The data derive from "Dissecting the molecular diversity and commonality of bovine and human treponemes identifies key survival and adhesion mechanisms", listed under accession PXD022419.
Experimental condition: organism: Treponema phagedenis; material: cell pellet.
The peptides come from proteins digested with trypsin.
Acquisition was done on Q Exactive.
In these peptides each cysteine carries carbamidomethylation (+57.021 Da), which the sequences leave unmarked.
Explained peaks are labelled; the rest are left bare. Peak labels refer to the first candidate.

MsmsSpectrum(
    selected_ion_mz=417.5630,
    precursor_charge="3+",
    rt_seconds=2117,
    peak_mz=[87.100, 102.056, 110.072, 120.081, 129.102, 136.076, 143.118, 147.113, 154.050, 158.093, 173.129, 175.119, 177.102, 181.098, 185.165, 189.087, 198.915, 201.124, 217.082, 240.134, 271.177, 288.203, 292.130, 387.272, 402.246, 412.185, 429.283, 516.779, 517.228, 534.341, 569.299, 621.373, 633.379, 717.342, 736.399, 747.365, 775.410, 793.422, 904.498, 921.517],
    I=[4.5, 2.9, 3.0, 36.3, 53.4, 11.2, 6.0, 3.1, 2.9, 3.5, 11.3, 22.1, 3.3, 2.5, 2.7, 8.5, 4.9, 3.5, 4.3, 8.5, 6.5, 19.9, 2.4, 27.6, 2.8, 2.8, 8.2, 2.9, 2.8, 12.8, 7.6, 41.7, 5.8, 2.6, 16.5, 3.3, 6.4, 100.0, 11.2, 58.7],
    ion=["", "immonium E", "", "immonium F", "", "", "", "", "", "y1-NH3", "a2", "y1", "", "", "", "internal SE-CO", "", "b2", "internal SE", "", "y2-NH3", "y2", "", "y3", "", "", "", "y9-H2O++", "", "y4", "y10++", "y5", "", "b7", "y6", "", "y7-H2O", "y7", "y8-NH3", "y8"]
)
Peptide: LSEKGDSFVLR
Est. probability: 0.99
Calculated monoisotopic mass: 1249.6667 Da
Explained intensity: 75%
Bond coverage: 10 of 10
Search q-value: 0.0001
Measured neutral mass: 1249.667 Da